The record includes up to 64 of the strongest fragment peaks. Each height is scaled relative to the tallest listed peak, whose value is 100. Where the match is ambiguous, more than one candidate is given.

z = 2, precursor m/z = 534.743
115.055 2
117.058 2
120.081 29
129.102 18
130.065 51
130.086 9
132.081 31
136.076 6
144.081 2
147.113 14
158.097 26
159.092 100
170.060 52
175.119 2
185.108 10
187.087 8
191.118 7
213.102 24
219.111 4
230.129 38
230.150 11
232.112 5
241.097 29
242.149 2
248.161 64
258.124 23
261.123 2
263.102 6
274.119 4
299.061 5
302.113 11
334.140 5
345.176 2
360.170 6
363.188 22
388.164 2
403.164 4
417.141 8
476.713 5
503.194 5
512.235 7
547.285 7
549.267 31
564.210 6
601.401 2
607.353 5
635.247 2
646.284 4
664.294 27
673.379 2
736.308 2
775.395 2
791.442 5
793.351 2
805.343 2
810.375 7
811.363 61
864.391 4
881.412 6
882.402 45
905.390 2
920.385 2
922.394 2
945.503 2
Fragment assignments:
y1 +K	147.113
y2 +T	248.161
y3 +D	363.188
y4 +W	549.267
y5 +N(+0.98)	664.294
y6 +F	811.363
y7 +A	882.402
b2 +WA	258.124
y1-H2O	129.102
y1-NH3	130.086
y2-H2O	230.150
y3-H2O	345.176
y5-H2O	646.284
y6-H2O	793.351
y7-H2O	864.391
b4-NH3	503.194
a2	230.129
internal AF-CO	191.118
internal AF	219.111
internal FN(+0.98)	263.102
internal N(+0.98)W-CO	274.119
internal N(+0.98)W	302.113
internal AFN(+0.98)	334.140
internal WDT	403.164
internal N(+0.98)WD	417.141
internal FN(+0.98)WD	564.210
imm(F)	120.081
imm(W)	159.092
Proposed sequence: WAFN(+0.98)WDTK
Certainty: very strong, 99%
Other possibilities: nothing close
PTMs: deamidation on N4
Formula: C52H65N11O14
Share of listed intensity explained: 63%
Protein match: Hyaluronidase-1 (HYAL1, Q12794)
Protein's organism: Homo sapiens
Precursor neutral mass: 1067.471 Da

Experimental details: The sample derives from Homo sapiens. The digesting enzyme was trypsin. Fragmentation was done with HCD.